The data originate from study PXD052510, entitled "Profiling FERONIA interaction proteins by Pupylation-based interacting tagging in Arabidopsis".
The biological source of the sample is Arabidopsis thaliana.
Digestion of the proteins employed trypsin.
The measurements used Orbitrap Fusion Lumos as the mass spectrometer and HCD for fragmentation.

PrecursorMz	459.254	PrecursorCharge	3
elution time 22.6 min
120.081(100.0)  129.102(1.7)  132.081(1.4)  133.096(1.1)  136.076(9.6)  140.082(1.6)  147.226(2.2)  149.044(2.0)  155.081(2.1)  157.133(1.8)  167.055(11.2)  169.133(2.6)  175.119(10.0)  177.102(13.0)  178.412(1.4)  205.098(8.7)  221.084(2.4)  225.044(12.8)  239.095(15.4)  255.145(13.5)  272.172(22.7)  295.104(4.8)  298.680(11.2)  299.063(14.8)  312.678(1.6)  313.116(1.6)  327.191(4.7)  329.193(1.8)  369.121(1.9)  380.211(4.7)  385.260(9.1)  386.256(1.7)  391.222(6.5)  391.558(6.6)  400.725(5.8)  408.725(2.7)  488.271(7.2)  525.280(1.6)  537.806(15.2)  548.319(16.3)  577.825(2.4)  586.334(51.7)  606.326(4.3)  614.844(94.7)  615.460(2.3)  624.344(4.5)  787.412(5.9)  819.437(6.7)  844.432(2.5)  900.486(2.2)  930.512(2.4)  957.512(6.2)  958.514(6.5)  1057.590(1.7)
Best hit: FGPVRD(+57.02)VYIPR (0.75)
Neutral mass: 1374.740 Da
Annotation: F immonium 120.081 | Y immonium 136.076 | int GP 155.081 | y1 175.119 | a2 177.102 | b2 205.098 | y2-NH3 255.145 | y2 272.172 | y3 385.260 | y9³⁺ 391.222 | y9³⁺ isotope 391.558 | y7²⁺ 488.271 | int PVRD(+57.02) 525.280 | y8²⁺ 537.806 | y4 548.319 | y9-NH3²⁺ 577.825 | y9²⁺ 586.334 | y10-NH3²⁺ 606.326 | y10²⁺ 614.844 | int PVRD(+57.02)V 624.344 | int PVRD(+57.02)VY 787.412 | y6 819.437 | y7-NH3 958.514 | y8-NH3 1057.590